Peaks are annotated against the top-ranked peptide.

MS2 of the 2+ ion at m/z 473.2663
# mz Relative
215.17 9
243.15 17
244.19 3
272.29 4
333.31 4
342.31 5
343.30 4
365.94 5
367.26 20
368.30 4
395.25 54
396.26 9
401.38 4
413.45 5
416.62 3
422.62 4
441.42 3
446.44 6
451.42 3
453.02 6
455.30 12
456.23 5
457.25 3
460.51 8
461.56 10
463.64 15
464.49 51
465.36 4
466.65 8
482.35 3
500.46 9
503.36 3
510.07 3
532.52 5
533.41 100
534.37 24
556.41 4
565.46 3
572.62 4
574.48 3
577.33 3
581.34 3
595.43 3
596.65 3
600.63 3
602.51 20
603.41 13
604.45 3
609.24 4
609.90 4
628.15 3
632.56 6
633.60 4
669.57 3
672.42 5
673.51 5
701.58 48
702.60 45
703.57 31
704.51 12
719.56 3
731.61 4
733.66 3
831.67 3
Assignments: 333.31 y3+ +EGK; 446.44 y4+ +I; 533.41 y5+ +S; 632.56 y6+ +V; 703.57 y7+ +A; 243.15 b2+ +EI; 413.45 b4+ +AV; 500.46 b5+ +S; 482.35 b5-H2O+; 595.43 b6-H2O+; 464.49 precursor-H2O++; 534.37 y5+ isotope; 704.51 y7+ isotope
Interpretation: EIAVSIEGK [0.98]
Share of listed intensity explained: 40% | Protein's organism: Selaginella moellendorffii | Neutral mass: 944.518 Da

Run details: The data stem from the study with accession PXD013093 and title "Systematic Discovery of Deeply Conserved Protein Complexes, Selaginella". organism=Selaginella moellendorffii. The sample: run type: fraction series; material: green tissue; extract: native protein extract, size exclusion chromatography; fraction: SEC fraction 04. Digestion was done with trypsin. The measurements were made on Orbitrap Fusion Lumos. Low-resolution MS/MS; allow 0.5 m/z on fragment masses.